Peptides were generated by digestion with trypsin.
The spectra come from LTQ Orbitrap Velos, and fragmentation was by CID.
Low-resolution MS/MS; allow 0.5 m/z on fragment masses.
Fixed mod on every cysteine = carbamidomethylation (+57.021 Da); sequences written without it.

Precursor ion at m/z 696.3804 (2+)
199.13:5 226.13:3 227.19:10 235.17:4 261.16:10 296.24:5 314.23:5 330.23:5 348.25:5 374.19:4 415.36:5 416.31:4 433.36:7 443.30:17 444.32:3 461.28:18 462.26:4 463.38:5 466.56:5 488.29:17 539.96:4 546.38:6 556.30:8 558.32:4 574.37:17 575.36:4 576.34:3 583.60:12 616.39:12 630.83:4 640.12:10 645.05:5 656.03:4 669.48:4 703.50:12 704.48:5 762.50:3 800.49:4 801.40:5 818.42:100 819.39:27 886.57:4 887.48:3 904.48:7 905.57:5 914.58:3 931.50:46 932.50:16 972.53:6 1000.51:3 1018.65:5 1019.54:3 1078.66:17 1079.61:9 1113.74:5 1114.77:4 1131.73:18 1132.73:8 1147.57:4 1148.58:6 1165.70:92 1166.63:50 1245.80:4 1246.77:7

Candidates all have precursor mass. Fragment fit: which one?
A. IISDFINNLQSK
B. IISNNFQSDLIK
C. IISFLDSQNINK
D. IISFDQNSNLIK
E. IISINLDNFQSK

C.

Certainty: 0.99
Assignments: a2 199.13, b2 227.19, y2 261.16, b3-H2O 296.24, b3 314.23, y3 374.19, a4 433.36, b4-H2O 443.30, b4-H2O M+1 444.32, b4 461.28, b4 M+1 462.26, y4 488.29, y9^2 539.96, a5 546.38, b5-H2O 556.30, b5 574.37, b5 M+1 575.36, y10^2 583.60, y5 616.39, y11^2 640.12, y6 703.50, y6 M+1 704.48, y7-H2O 800.49, y7-NH3 801.40, y7 818.42, y7 M+1 819.39, b8-H2O 886.57, b8 904.48, y8 931.50, y8 M+1 932.50, b9-H2O 1000.51, b9 1018.65, b9 M+1 1019.54, y9 1078.66, y9 M+1 1079.61, b10-H2O 1113.74, b10-H2O M+1 1114.77, b10 1131.73, b10 M+1 1132.73, y10-H2O 1147.57, y10-NH3 1148.58, y10 1165.70, y10 M+1 1166.63, b11 1245.80